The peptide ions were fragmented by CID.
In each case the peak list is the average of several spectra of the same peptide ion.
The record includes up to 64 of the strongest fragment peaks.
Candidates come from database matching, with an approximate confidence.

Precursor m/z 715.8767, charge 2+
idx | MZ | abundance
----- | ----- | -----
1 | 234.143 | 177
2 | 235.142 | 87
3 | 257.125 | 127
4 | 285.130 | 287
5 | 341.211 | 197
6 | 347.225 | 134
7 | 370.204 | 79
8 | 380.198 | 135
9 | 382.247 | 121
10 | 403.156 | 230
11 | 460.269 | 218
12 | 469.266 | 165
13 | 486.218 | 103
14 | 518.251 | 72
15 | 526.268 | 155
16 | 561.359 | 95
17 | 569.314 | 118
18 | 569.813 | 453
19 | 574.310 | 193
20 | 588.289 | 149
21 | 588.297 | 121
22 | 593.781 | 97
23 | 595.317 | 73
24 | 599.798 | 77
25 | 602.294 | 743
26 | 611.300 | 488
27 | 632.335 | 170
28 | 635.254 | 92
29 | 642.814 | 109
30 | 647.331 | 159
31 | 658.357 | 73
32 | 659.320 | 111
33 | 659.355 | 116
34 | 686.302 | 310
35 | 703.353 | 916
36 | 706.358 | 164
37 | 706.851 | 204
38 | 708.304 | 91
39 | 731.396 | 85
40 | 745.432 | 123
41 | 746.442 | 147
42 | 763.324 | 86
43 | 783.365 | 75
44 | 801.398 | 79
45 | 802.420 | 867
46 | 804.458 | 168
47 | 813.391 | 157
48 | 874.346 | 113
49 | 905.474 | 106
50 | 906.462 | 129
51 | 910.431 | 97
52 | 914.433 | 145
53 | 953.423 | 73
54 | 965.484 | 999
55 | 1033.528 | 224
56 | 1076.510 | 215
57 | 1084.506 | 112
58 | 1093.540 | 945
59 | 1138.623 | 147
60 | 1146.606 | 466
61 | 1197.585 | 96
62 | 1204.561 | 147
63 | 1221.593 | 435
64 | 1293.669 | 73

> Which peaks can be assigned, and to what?
234.143 = y2, 347.225 = y3, 561.359 = y5, 745.432 = y7, 905.474 = y8, 1033.528 = y9, 1146.606 = y10, 1293.669 = y11, 647.331 = y11²⁺, 285.130 = b2, 526.268 = b4, 686.302 = b5, 783.365 = b6, 486.218 = b8²⁺, 1084.506 = b9, 1197.585 = b10, 642.814 = b11²⁺, 380.198 = b3-H2O, 953.423 = b8-H2O, 706.851 = parent-H2O²⁺

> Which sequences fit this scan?
HFLQC[+57.0215]PSTLLSK
ID confidence: 0.99

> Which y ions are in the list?
y2, y3, y5, y7, y8, y9, y10 and y11.

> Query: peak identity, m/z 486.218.
Ion: b8²⁺. m/z: 486.218. Corresponds to the first 8 residues (HFLQCPST), charge 2+.